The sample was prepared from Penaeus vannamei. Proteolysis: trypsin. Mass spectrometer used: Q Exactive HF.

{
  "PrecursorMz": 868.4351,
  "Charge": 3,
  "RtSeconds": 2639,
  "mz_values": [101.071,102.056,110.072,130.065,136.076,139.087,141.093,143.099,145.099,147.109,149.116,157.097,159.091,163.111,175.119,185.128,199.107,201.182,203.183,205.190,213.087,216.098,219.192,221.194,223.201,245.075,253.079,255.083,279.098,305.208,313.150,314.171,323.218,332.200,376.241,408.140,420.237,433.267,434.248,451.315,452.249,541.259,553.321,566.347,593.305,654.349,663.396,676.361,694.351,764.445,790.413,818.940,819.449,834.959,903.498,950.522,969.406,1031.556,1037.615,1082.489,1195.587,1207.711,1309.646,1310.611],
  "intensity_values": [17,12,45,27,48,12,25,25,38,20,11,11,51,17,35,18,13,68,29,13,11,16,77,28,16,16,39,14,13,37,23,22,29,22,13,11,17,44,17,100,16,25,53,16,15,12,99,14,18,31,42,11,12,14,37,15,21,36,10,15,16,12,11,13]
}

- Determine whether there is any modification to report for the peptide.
  Yes. To be listed: an iTRAQ 8-plex tag on the N-terminus and an iTRAQ 8-plex tag on K16.

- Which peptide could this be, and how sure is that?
  (itraq8)-QGWNIQYDESQWTPDK(itraq8) (prob. 99%)

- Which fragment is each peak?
  101.07 Imm-Q; 102.06 Imm-E; 136.08 Imm-Y; 159.09 Imm-W; 332.20 y3(2+); 408.14 internal-YDE; 433.27 b1; 451.32 y1; 566.35 y2; 663.40 y3; 764.45 y4; 790.41 b4; 903.50 b5; 950.52 y5; 1031.56 b6; 1309.65 b8

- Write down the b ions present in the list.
  b1, b4, b5, b6 and b8.

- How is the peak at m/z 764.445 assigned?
  The m/z 764.445 peak is y4, meaning the last 4 residues (TPDK), charge 1+.